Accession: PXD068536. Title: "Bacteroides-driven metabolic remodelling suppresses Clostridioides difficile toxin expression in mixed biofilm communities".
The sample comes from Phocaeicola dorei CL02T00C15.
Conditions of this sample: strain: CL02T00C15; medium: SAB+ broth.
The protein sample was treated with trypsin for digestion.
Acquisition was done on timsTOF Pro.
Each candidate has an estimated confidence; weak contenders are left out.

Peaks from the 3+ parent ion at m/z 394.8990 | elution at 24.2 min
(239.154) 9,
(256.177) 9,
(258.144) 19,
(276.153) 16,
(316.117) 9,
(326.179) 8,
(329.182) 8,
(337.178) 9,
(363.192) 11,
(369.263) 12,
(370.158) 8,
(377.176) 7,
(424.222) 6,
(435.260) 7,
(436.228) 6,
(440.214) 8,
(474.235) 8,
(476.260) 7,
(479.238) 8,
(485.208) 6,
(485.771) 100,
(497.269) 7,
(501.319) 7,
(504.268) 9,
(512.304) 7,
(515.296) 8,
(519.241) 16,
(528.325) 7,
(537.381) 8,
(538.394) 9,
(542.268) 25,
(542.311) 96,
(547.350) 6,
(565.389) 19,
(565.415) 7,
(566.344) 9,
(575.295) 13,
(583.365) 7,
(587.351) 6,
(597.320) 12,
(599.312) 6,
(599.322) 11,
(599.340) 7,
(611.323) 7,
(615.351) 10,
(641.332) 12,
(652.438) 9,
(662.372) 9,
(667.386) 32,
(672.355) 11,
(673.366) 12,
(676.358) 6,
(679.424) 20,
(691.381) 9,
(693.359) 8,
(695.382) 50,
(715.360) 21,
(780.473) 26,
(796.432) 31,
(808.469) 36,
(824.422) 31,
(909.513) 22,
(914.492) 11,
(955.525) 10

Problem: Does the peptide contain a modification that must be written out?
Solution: None.

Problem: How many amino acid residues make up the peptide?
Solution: Residues: 11.

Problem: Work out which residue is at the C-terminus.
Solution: K, lysine.

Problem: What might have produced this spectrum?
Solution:
* VLVRPVGGEEK (0.99)

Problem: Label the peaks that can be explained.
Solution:
y2-H2O+ 258.144
y2+ 276.153
internal LVR 369.263
y8++ 436.228
internal PVGGE 440.214
y9++ 485.771
y5+ 519.241
y10++ 542.311
b5+ 565.389
y7+ 715.360